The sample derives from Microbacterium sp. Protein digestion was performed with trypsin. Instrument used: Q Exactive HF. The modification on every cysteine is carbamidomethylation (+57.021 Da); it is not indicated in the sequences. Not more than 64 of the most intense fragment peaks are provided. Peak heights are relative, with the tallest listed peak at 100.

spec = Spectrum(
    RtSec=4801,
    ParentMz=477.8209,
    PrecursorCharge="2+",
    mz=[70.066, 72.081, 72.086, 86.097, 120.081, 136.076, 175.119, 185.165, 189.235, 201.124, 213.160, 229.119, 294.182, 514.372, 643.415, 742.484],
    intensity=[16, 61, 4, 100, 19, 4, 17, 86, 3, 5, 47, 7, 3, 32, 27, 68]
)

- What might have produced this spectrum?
  LVVELLIR
Estimated confidence: firm, 99%

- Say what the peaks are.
  175.119	y1
514.372	y4
643.415	y5
742.484	y6
213.160	b2
185.165	a2
201.124	internal VE-CO
229.119	internal VE
72.081	Imm-V
86.097	Imm-L/I